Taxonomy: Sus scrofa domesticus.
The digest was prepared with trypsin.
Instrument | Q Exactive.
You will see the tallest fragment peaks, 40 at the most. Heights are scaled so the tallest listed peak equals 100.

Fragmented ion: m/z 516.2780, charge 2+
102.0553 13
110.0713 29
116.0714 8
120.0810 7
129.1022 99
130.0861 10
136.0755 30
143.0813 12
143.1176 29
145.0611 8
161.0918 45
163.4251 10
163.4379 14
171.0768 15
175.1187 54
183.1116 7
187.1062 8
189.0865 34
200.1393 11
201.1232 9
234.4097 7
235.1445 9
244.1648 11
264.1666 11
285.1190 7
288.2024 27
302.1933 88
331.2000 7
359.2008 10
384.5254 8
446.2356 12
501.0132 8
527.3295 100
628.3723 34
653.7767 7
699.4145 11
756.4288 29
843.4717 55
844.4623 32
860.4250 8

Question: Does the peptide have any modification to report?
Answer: No.

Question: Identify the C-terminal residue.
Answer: Arginine (R).

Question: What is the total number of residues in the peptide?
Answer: Length: 11 residues.

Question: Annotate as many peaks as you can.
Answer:
175.1187 → y1
288.2024 → y2
527.3295 → y5
264.1666 → y5++
628.3723 → y6
699.4145 → y7
756.4288 → y8
843.4717 → y9
189.0865 → b2
171.0768 → b2-H2O
161.0918 → a2
143.0813 → int AA
145.0611 → int SG

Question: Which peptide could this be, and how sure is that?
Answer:
* TSSGATPAAIR [99%]

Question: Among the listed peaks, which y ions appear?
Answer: y1, y2, y5, y6, y7, y8 and y9.

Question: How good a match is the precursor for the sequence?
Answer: Using the theoretical m/z of 516.2776, one obtains an error of +0.7 ppm.

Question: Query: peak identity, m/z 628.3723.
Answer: The ion at m/z 628.3723 is y6, corresponding to the last 6 residues (TPAAIR), charge 1+.